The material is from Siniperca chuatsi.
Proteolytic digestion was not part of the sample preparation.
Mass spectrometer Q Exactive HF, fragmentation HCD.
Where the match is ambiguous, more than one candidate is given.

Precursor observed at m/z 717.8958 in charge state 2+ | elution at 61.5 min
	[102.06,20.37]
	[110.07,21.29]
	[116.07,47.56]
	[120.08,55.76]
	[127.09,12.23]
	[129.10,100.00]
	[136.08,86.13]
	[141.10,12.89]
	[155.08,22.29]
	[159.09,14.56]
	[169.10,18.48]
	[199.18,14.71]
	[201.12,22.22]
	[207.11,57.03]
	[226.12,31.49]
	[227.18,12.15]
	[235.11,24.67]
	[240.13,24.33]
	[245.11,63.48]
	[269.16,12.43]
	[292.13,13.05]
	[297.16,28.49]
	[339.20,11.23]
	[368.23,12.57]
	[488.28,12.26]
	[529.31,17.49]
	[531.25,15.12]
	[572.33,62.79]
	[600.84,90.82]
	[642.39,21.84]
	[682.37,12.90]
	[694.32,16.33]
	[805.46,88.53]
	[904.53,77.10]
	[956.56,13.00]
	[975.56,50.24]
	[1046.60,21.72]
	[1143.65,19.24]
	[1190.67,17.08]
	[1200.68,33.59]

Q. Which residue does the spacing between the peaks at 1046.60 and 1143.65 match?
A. Gap: 97.05 | Match: proline (P) | Residue mass: 97.05

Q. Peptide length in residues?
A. The peptide has 13 residues.

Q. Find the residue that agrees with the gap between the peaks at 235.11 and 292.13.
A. The spacing of 57.02 matches glycine (G), whose residue mass is 57.02.

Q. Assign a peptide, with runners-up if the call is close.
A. AYGPAAVYLRKPE (confidence 99%)

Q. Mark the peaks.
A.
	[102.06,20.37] E immonium
	[110.07,21.29] ?
	[116.07,47.56] ?
	[120.08,55.76] ?
	[127.09,12.23] int GP-CO
	[129.10,100.00] ?
	[136.08,86.13] Y immonium
	[141.10,12.89] int PA-CO
	[155.08,22.29] int GP
	[159.09,14.56] ?
	[169.10,18.48] int PA
	[199.18,14.71] ?
	[201.12,22.22] ?
	[207.11,57.03] a2
	[226.12,31.49] int GPA
	[227.18,12.15] ?
	[235.11,24.67] b2
	[240.13,24.33] int PAA
	[245.11,63.48] y2
	[269.16,12.43] ?
	[292.13,13.05] b3
	[297.16,28.49] int GPAA
	[339.20,11.23] int PAAV
	[368.23,12.57] ?
	[488.28,12.26] y8 2+
	[529.31,17.49] y4
	[531.25,15.12] b6
	[572.33,62.79] y10 2+
	[600.84,90.82] y11 2+
	[642.39,21.84] y5
	[682.37,12.90] y12 2+
	[694.32,16.33] ?
	[805.46,88.53] y6
	[904.53,77.10] y7
	[956.56,13.00] ?
	[975.56,50.24] y8
	[1046.60,21.72] y9
	[1143.65,19.24] y10
	[1190.67,17.08] b11
	[1200.68,33.59] y11

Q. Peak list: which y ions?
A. y2, y4, y5, y6, y7, y8, y9, y10, y11 and y12.